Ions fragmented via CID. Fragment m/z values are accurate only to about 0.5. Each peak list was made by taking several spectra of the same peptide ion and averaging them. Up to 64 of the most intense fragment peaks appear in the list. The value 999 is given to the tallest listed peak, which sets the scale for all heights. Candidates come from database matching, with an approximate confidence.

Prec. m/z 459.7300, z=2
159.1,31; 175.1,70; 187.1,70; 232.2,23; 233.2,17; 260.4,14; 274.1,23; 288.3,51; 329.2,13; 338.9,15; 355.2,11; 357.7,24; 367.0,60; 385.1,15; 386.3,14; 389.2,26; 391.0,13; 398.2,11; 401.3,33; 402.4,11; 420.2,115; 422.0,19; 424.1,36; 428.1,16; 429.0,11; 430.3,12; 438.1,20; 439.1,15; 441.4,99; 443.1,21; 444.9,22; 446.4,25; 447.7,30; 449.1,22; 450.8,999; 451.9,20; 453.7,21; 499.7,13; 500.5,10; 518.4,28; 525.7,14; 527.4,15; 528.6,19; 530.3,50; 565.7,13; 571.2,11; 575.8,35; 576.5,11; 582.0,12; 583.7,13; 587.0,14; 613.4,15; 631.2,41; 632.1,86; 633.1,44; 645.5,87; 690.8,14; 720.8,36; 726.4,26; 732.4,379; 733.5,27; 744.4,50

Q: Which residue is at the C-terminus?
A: Arginine, i.e. R.

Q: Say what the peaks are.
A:
y1 175.1
y2 288.3
y3 401.3
y4 530.3
y5 645.5
y6 732.4
b2 187.1
b3 274.1
b4 389.2
b6 631.2
b7 744.4
b7-18 726.4
a2 159.1
precursor-18^2 450.8
y3 iso1 402.4
y6 iso1 733.5

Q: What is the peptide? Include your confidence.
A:
- DASDELIR (confidence 99%)